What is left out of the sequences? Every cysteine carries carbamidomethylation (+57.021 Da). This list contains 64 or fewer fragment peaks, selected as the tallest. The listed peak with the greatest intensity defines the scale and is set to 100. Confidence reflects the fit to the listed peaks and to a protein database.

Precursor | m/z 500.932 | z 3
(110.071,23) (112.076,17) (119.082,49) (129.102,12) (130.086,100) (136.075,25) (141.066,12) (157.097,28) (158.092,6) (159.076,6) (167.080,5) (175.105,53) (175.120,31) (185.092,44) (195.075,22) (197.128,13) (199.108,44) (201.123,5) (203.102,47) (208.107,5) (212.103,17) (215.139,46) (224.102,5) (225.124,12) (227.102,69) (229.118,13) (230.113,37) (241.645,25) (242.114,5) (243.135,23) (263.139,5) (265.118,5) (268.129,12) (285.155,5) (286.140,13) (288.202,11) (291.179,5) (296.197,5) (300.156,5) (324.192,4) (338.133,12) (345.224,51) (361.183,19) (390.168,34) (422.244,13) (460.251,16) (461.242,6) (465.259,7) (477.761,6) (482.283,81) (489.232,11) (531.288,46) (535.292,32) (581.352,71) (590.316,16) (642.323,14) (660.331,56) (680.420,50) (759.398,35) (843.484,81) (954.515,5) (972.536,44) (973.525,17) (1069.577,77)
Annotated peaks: 175.120 [y1+ +R], 288.202 [y2+ +L], 345.224 [y3+ +G], 482.283 [y4+ +H], 241.645 [y4++], 581.352 [y5+ +V], 291.179 [y5++], 680.420 [y6+ +V], 843.484 [y7+ +Y], 422.244 [y7++], 1069.577 [y9+ +PE], 535.292 [y9++], 203.102 [b2+ +TT], 158.092 [y1-NH3+], 465.259 [y4-NH3+], 954.515 [y8-H2O+], 477.761 [y8-H2O++], 590.316 [y10-H2O++], 185.092 [b2-H2O+], 286.140 [b3-H2O+], 175.105 [a2+], 199.108 [internal-PE-CO], 212.103 [internal-TQ-H2O], 227.102 [internal-PE], 230.113 [internal-TQ], 263.139 [internal-YV], 390.168 [internal-PEY], 489.232 [internal-PEYV], 110.071 [Imm-H], 136.075 [Imm-Y]
Ranked matches:
  TTTQPEYVVHGLR, very high
Modified residues: none
Formula: C66H105N19O21
Intensity explained: 59%
Bonds covered: 9 of 12
Measured neutral mass: 1499.774 Da
Order not shown by the fragments: T3-Q4, P5-E6

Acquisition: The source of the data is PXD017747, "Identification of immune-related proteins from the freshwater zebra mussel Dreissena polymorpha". The biological material was derived from Dreissena polymorpha. The protease here was trypsin. The spectra were recorded on Q Exactive HF.